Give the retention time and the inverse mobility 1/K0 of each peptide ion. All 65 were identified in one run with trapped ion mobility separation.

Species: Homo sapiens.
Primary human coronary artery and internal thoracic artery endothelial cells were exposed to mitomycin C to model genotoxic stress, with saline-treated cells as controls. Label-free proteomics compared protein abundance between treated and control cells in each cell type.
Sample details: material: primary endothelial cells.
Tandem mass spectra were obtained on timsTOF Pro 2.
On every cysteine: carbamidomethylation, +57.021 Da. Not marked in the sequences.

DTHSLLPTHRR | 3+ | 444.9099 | 9.3 min | 0.725
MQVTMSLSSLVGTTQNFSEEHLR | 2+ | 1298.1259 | 55.2 min | 1.474
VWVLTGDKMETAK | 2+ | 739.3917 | 27.6 min | 1.044
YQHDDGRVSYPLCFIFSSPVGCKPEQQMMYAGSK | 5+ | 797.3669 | 53.0 min | 1.012
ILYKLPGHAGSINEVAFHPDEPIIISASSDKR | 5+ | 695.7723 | 42.8 min | 1.003
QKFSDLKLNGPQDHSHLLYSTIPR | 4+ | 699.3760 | 31.9 min | 0.945
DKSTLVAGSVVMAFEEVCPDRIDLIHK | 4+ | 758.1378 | 57.9 min | 0.962
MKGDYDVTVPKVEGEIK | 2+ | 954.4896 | 26.3 min | 1.150
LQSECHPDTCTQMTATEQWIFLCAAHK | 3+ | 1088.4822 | 46.8 min | 1.150
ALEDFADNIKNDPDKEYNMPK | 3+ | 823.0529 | 31.1 min | 1.019
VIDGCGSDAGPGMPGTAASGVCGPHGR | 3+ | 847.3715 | 20.2 min | 1.032
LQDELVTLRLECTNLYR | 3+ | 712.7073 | 46.3 min | 0.870
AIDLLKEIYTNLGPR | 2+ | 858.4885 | 57.6 min | 1.111
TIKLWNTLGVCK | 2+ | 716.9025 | 37.7 min | 0.994
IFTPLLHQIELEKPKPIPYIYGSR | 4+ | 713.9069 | 51.4 min | 0.974
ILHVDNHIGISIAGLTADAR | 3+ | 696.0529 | 45.5 min | 0.979
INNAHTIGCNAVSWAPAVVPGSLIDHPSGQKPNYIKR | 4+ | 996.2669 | 40.7 min | 1.124
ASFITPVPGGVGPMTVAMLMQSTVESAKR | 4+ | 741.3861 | 62.3 min | 0.997
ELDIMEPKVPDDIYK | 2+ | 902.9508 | 42.2 min | 1.107
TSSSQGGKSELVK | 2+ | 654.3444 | 6.8 min | 0.977
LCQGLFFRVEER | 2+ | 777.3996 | 35.9 min | 1.041
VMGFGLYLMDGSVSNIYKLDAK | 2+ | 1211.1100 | 59.9 min | 1.426
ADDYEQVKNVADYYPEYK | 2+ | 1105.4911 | 30.2 min | 1.163
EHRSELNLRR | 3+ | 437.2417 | 7.3 min | 0.735
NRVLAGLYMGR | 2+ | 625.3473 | 26.5 min | 0.933
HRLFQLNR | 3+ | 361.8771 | 14.6 min | 0.711
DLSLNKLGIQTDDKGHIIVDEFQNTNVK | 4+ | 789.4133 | 47.5 min | 0.947
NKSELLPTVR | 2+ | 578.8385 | 18.9 min | 0.879
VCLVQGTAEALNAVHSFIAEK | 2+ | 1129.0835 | 59.3 min | 1.370
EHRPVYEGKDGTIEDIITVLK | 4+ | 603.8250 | 45.0 min | 0.904
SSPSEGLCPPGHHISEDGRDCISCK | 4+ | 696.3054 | 15.0 min | 0.936
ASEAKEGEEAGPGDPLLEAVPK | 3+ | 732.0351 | 34.0 min | 0.978
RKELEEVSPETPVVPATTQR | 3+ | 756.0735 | 21.8 min | 0.909
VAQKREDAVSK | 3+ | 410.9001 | 2.8 min | 0.707
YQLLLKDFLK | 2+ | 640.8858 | 50.4 min | 0.954
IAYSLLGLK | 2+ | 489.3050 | 42.1 min | 0.823
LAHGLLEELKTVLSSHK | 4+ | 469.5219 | 51.1 min | 0.730
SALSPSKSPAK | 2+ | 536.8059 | 7.1 min | 0.886
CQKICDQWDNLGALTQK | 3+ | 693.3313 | 34.7 min | 0.873
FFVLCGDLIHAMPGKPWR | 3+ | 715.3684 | 53.6 min | 0.925
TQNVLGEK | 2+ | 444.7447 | 9.8 min | 0.773
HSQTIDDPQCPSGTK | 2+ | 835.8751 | 8.4 min | 1.031
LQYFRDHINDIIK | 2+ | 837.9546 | 31.8 min | 1.051
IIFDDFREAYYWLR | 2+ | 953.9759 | 59.8 min | 1.117
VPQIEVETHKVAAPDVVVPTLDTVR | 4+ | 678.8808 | 45.1 min | 0.959
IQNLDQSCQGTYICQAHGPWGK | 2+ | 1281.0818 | 28.6 min | 1.258
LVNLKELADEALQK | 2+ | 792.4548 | 48.8 min | 1.069
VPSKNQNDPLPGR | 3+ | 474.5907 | 10.0 min | 0.800
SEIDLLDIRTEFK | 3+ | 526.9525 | 49.8 min | 0.782
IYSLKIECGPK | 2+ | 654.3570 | 22.6 min | 0.991
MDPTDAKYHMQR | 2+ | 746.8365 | 10.5 min | 0.990
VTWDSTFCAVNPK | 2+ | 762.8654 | 35.0 min | 1.005
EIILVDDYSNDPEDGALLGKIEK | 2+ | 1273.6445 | 49.8 min | 1.335
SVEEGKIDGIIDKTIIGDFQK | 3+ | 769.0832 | 49.2 min | 0.976
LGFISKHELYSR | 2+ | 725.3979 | 21.1 min | 1.018
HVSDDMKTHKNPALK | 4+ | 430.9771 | 7.0 min | 0.760
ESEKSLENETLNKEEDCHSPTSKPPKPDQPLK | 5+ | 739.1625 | 15.0 min | 0.973
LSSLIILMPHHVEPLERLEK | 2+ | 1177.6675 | 47.9 min | 1.291
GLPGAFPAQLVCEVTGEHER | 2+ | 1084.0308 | 53.4 min | 1.269
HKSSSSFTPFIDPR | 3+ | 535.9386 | 25.7 min | 0.796
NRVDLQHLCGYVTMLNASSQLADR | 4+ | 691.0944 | 49.7 min | 0.952
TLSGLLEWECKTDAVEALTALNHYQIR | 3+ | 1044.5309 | 59.3 min | 1.203
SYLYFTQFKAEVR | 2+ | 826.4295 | 40.6 min | 1.064
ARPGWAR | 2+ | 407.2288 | 7.7 min | 0.761
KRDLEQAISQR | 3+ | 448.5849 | 10.4 min | 0.713